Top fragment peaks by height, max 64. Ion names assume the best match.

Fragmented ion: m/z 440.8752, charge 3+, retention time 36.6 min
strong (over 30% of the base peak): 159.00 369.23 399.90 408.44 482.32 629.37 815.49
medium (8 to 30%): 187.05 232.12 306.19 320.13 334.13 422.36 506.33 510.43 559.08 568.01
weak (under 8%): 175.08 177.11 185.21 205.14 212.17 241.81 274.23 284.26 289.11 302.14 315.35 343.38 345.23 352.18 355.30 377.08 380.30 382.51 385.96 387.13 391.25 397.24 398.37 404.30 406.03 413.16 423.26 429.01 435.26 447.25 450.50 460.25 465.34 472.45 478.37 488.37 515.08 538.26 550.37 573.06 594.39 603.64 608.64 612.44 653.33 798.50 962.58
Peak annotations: {"175.08": "y1+", "232.12": "y2+", "369.23": "y3+", "482.32": "y4+", "629.37": "y5+", "315.35": "y5++", "815.49": "y6+", "408.44": "y6++", "962.58": "y7+", "510.43": "y8++", "568.01": "y9++", "187.05": "b2+", "302.14": "b3+", "506.33": "b5+", "352.18": "y3-NH3+", "306.19": "y5-H2O++", "559.08": "y9-H2O++"}
Likeliest peptide: DADGFWFLHGR (confident, 99%)
Modified residues: none | Molecular formula: C62H81N17O16 | Theoretical neutral mass: 1319.6047 Da | Mass error: -0.7 ppm | Matched intensity: 63%

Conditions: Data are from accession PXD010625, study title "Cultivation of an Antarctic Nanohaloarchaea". Sample details: run type: fraction series; organism: Candidatus Nanohaloarchaeum antarcticus with Halorubrum lacusprofundi (enrichment co-culture); material: cells (whole cell protein extract); extract: SDS-PAGE gel slice, in-gel trypsin digest; fraction: gel slice 95-175 kDa. Peptides were produced with trypsin as the protease. The measurements were made on Orbitrap Fusion Lumos. Fragment masses are of low resolution, good to about 0.5 m/z.